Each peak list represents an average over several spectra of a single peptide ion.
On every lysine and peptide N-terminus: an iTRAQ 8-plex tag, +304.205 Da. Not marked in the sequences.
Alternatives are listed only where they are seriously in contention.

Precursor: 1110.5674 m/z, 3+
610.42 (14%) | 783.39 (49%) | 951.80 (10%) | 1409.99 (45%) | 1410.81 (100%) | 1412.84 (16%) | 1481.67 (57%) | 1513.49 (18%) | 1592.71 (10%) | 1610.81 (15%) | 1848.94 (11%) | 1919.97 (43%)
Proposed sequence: YAAISQ[+0.9840]DSGLVPIVEPEIMLDGEHGIDR [toss-up]
Identified fragments: 610.42: b3, 783.39: y7, 951.80: y17-H2O²⁺ or y17-NH3²⁺, 1410.81: b11, 1481.67: y13, 1592.71: y14-H2O or a13, 1610.81: y14, 1848.94: b15, 1919.97: y17

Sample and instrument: Species: Arabidopsis thaliana. Precursor fragmentation: CID. Expect fragment mass errors of up to 0.5 m/z.